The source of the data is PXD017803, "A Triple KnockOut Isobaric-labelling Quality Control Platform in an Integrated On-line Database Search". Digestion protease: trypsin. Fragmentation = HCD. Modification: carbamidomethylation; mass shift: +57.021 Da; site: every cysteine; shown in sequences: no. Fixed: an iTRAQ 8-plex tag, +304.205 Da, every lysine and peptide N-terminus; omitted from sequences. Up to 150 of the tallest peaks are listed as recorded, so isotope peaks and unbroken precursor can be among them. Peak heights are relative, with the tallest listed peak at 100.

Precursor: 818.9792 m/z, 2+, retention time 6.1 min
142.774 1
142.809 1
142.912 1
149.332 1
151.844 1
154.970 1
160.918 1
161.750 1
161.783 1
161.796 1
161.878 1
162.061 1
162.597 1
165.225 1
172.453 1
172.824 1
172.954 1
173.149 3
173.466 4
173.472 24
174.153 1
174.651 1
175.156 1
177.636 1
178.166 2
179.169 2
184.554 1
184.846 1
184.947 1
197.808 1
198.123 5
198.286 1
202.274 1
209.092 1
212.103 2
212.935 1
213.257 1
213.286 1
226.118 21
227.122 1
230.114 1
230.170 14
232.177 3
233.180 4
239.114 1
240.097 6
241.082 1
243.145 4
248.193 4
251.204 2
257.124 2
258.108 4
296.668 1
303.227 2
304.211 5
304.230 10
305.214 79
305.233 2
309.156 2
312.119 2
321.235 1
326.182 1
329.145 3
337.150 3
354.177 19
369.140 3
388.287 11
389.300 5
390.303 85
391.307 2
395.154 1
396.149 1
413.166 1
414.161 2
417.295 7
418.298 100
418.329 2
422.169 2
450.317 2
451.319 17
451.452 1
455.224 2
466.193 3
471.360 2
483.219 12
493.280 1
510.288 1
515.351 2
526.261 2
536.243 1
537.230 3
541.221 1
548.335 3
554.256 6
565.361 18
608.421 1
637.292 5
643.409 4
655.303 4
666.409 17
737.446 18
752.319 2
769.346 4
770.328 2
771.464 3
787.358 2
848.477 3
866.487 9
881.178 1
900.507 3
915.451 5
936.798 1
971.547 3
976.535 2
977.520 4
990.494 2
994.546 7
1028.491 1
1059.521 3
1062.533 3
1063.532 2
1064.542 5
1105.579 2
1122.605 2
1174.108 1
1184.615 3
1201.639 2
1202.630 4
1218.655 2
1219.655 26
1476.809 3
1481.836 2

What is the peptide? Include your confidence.
IPQQEATNK (confident)

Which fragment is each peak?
{"198.123": "internal-PQ-28", "226.118": "internal-PQ", "227.122": "internal-PQ isotope", "230.114": "internal-QE-28", "240.097": "internal-QE-18", "257.124": "internal-QQ", "258.108": "internal-QE", "305.214": "cleaved tag", "329.145": "internal-QEA", "354.177": "internal-PQQ", "390.303": "a1", "391.307": "a1 isotope", "418.298": "b1", "451.319": "y1", "483.219": "internal-PQQE", "515.351": "b2", "548.335": "y2-17", "554.256": "internal-PQQEA", "565.361": "y2", "643.409": "b3", "655.303": "internal-PQQEAT", "666.409": "y3", "737.446": "y4", "771.464": "b4", "848.477": "y5-18", "866.487": "y5", "900.507": "b5", "971.547": "b6", "976.535": "y6-18", "977.520": "y6-17", "994.546": "y6", "1105.579": "y7-17", "1122.605": "y7", "1201.639": "y8-18", "1202.630": "y8-17", "1219.655": "y8"}

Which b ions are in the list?
b1, b2, b3, b4, b5 and b6.

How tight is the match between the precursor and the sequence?
The theoretical value, m/z 818.9775, yields a relative error of +2.0 ppm.

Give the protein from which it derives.
ATP-dependent 6-phosphofructokinase subunit alpha (PFK1, P16861), residues 81 to 89.

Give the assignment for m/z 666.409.
Assignment for m/z 666.409: y3, i.e. the last 3 residues (TNK), charge 1+.